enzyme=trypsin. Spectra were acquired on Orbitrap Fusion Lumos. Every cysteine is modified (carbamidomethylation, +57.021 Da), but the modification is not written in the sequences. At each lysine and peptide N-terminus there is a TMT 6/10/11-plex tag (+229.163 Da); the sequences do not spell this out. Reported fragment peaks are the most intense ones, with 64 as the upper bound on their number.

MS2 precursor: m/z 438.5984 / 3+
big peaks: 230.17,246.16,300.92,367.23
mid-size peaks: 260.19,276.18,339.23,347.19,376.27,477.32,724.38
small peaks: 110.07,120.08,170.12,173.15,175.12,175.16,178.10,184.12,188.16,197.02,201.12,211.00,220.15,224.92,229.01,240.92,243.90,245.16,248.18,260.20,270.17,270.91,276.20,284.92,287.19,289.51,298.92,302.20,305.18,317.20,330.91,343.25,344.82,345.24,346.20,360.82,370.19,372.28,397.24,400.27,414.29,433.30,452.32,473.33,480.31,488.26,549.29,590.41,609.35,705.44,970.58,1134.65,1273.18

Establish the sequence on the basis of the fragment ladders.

Precursor record: m/z 438.5984 | charge 3+ | neutral mass 1312.773 Da.

For the y series, read from the C-terminus and start from water plus a proton (19.018):
y1 376.27: +357.25 = K(+229.16)
y2 477.32: +101.05 = T
y3 590.41: +113.09 = L/I
y4 705.44: +115.03 = D
Difference between MH+ and the last y ion: 608.34 = an unresolved gap

b series from the N-terminal end, starting value H+ (1.007):
b1 367.23: +366.22 = H with the terminal +229.16
b2 480.31: +113.08 = L/I
b3 609.35: +129.04 = E
b4 724.38: +115.03 = D
MH+ minus water minus the last b ion: 571.39 = an unresolved gap

Result: HIEDLTK, 1312.776 Da (calculated). The steps do not tell L from I, so the letters chosen there are not shown by the ladders.

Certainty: almost certain
Fragment ions:
110.07	H immonium
184.12	b1^2
230.17	whole tag
287.19	y3-NH3^2
305.18	b3^2
339.23	a1
367.23	b1
376.27	y1
452.32	a2
477.32	y2
480.31	b2
590.41	y3
609.35	b3
705.44	y4
724.38	b4